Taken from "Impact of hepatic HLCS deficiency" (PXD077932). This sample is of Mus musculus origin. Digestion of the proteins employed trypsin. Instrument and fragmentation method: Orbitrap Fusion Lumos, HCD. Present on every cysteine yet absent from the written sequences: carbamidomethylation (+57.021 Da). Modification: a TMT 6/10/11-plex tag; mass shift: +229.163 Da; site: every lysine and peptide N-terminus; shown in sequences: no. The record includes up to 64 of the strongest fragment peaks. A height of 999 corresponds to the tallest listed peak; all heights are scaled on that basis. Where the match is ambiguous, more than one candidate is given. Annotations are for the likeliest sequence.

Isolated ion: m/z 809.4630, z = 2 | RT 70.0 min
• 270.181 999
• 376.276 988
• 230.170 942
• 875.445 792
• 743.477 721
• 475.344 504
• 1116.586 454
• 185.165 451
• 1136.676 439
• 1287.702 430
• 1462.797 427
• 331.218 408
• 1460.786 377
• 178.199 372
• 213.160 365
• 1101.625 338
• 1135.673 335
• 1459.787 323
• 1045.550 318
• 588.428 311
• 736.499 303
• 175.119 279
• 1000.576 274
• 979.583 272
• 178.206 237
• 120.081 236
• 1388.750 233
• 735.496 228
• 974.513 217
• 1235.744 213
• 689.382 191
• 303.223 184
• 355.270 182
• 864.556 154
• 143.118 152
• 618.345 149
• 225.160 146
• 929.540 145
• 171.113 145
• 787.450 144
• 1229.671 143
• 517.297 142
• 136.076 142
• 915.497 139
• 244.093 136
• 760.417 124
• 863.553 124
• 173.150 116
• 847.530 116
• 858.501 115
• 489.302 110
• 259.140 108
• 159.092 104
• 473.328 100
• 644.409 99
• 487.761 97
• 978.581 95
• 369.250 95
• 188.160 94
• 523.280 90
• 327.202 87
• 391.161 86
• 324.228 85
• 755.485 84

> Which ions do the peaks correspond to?
y1 175.119, y6 644.409, y7 743.477, y8 858.501, y9 929.540, y10 1000.576, y11 1101.625, y12 1287.702, b1 331.218, b2 517.297, b3 618.345, b4 689.382, b5 760.417, b6 875.445, b7 974.513, b8 1045.550, b9 1116.586, b10 1229.671, y2-NH3 259.140, a1 303.223, a2 489.302, internal AAII 369.250, imm. W 159.092, cleaved tag 230.170

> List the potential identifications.
TWTAADVAAIITR (99%)